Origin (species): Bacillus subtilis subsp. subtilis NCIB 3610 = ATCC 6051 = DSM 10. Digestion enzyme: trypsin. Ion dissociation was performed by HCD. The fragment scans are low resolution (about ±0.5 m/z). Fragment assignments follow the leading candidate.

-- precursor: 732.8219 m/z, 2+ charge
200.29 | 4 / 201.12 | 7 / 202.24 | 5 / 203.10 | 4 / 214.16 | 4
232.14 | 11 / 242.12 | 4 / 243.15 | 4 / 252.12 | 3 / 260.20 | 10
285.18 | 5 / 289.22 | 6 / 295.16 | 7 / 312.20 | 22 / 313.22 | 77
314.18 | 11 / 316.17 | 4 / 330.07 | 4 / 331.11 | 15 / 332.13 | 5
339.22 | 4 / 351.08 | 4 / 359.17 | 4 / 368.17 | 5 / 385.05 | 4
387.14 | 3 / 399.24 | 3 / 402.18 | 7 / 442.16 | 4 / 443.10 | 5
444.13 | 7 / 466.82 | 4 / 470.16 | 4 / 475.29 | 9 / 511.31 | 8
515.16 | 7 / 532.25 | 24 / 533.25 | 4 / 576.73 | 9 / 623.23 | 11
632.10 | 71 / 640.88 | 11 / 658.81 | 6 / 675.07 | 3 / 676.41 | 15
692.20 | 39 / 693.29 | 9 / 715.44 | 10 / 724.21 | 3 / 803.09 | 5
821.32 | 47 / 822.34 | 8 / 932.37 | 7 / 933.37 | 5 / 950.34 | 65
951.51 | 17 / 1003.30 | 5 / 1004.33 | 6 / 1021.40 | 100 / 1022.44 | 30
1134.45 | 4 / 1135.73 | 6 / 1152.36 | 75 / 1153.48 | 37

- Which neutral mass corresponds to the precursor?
  1463.629 Da, i.e. (m/z − 1.00728) × 2.

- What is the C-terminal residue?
  Arginine, R.

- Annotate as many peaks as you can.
  1021.40 [y(8)]; 313.22 [b(3)]; 1152.36 [y(9)]; 950.34 [y(7)]; 821.32 [y(6)]; 692.20 [y(5)]; 1022.44 [y(8) M+1]; 532.25 [y(4)]; 312.20 [y(2)]; 951.51 [y(7) M+1]; 676.41 [y(11)^2+]; 640.88 [y(10)^2+]; 693.29 [y(5) M+1]; 475.29 [y(3)]; 576.73 [y(9)^2+]; 822.34 [y(6) M+1]; 511.31 [y(8)^2+]; 932.37 [y(7)-18]; 444.13 [b(4)]; 1004.33 [y(8)-17]; 285.18 [a(3)]; 1003.30 [y(8)-18]; 533.25 [y(4) M+1]; 1134.45 [y(9)-18]

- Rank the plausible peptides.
  LAQMAEEC[Carbamidomethyl]GYHR
Certainty: high
Lower-ranked matches: n/a

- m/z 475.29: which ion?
  mz=475.29; ion=y(3); description=the last 3 residues (YHR), charge 1+

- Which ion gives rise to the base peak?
  Identity of m/z 1021.40: y(8) - the last 8 residues (AEECGYHR), charge 1+.

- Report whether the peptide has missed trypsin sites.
  None were missed.